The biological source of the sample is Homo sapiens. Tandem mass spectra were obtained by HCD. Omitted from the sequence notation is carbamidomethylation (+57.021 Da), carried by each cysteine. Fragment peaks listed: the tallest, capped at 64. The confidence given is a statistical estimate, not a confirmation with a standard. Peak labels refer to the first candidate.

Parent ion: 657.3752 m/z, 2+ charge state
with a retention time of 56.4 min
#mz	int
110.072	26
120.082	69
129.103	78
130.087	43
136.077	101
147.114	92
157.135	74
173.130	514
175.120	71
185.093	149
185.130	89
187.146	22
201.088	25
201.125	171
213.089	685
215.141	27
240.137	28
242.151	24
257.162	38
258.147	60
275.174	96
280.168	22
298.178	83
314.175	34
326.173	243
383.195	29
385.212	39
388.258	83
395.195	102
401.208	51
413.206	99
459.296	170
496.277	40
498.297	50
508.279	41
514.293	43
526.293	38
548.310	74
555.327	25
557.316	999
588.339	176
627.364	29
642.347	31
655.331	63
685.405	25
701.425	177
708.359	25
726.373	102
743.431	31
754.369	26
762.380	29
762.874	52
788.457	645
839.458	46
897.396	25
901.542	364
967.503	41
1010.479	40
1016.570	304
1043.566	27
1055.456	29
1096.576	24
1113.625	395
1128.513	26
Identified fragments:
147.114 → y(1)
275.174 → y(2)
388.258 → y(3)
459.296 → y(4)
588.339 → y(5)
701.425 → y(6)
788.457 → y(7)
901.542 → y(8)
1016.570 → y(9)
1113.625 → y(10)
557.316 → y(10) 2+
201.125 → b(2)
298.178 → b(3)
413.206 → b(4)
526.293 → b(5)
129.103 → y(1)-H2O
130.087 → y(1)-NH3
257.162 → y(2)-H2O
258.147 → y(2)-NH3
548.310 → y(10)-H2O 2+
280.168 → b(3)-H2O
395.195 → b(4)-H2O
508.279 → b(5)-H2O
173.130 → a(2)
385.212 → a(4)
498.297 → a(5)
157.135 → internal-AL-CO
185.093 → internal-PD-CO
185.130 → internal-AL
201.088 → internal-EA
213.089 → internal-PD
242.151 → internal-LQ
314.175 → internal-LEA
326.173 → internal-LPD
401.208 → internal-SLEA
655.331 → internal-PDISLE
Peptide candidates:
* SLPDISLEALQK	very strong
PTMs: none
Formula: C58H100N14O20
Monoisotopic mass: 1312.7238 Da
Explained intensity: 85%
Source protein: Interferon-inducible GTPase 5 (IRGC, Q6NXR0)
Residues: 247-258
Taxon: Homo sapiens
Neutral mass: 1312.736 Da
Stretches of unproven order: S1-L2